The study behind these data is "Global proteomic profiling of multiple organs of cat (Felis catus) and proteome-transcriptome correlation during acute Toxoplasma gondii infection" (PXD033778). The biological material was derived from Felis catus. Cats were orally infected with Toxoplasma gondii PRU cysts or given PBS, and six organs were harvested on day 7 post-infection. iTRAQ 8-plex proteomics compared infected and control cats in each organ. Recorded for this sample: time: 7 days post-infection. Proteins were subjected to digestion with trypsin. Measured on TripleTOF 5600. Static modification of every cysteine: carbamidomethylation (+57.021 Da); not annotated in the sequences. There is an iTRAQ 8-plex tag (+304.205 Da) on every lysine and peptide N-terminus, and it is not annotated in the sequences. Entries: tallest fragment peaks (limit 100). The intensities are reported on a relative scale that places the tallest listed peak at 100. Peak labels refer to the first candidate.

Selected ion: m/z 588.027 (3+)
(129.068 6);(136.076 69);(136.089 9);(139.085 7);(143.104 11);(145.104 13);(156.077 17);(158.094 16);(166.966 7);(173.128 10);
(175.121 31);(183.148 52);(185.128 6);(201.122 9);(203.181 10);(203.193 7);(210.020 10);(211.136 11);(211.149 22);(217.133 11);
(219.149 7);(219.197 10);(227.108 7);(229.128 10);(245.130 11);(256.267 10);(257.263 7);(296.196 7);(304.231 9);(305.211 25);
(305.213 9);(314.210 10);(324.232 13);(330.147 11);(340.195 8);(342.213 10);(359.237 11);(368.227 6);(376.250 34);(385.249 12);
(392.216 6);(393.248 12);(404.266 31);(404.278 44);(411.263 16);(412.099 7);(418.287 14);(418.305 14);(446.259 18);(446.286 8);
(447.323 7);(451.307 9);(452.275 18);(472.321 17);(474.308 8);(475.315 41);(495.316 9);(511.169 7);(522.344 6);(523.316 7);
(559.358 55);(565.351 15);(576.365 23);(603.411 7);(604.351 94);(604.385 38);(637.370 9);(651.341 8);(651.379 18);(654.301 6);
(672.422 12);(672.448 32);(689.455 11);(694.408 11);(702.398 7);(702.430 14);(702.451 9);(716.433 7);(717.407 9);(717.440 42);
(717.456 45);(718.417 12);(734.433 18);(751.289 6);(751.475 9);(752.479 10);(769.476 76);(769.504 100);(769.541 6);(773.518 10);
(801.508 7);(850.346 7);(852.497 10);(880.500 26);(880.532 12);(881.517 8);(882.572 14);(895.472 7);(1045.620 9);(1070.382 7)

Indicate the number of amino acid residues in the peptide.
13 residues.

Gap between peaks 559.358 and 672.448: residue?
The gap amounts to 113.090; the matching residue is leucine or isoleucine (L/I) at residue mass 113.084.

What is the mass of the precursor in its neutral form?
A neutral mass of 1761.059 Da follows from (m/z − 1.00728) × 3.

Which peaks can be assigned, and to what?
ion	m/z
y1 +R	175.121
y3 +LA	359.237
y5 +LS	559.358
y6 +L	672.448
y7 +P	769.504
y7(2+)	385.249
y8 +L	882.572
y9 +Y	1045.620
y9(2+)	523.316
b1 +V	404.278
b2 +A	475.315
b3 +E	604.351
b4 +L	717.440
b5 +Y	880.500
y1-NH3	158.094
y2-NH3	229.128
y3-NH3	342.213
y7-H2O	751.475
y7-NH3	752.479
y7-H2O(2+)	376.250
a2	447.323
a3	576.365
int. LS-CO	173.128
int. LA	185.128
int. LS	201.122
Y immonium	136.076
whole tag	305.211

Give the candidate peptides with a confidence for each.
VAELYLPLLSLAR, probability 0.98

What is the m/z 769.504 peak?
m/z 769.504 = y7; the last 7 residues (PLLSLAR), charge 1+.

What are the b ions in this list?
b1, b2, b3, b4 and b5.

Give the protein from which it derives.
Dedicator of cytokinesis 6 (DOCK6, A0ABI7YRB7), residues 1215 to 1227.